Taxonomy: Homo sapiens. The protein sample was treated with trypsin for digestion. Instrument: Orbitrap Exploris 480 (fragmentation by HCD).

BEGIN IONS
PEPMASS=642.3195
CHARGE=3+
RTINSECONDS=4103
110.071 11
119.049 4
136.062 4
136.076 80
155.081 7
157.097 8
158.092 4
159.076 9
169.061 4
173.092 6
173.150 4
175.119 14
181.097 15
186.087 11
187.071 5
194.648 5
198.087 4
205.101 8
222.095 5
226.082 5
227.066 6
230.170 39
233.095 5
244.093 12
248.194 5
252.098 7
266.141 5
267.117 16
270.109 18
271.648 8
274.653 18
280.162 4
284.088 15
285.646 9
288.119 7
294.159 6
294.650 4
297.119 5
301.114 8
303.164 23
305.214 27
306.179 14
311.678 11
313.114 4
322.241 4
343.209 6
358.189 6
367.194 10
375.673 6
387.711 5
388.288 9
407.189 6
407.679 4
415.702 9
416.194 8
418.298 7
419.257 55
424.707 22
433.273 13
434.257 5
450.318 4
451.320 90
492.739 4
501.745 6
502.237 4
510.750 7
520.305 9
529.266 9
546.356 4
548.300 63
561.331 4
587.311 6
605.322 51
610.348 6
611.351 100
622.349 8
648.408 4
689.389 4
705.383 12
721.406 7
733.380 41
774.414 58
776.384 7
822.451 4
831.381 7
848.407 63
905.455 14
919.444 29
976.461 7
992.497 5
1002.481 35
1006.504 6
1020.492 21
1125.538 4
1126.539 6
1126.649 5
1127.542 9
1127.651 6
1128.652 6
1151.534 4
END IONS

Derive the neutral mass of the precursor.
1923.937 Da [(m/z − 1.00728) × 3].

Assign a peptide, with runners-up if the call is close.
* (tmtpro)-NEGQDATMYC(cam)K(tmtpro) (confident)

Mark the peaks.
136.076 Y immonium
155.081 int AT-H2O
158.092 int GQ-CO
159.076 int EG-CO
169.061 int EG-H2O
173.092 int AT
186.087 int GQ
187.071 int EG
205.101 int TM-CO
233.095 int TM
244.093 int QD
270.109 int DAT-H2O
288.119 int DAT
301.114 int GQD
305.214 cleaved tag
306.179 y2++
387.711 y3++
419.257 b1
451.320 y1
520.305 a2
548.300 b2
587.311 b3-H2O
605.322 b3
611.351 y2
705.383 a4
733.380 b4
774.414 y3
831.381 b5-NH3
848.407 b5
905.455 y4
919.444 b6
992.497 a7
1002.481 b7-H2O
1006.504 y5
1020.492 b7
1151.534 b8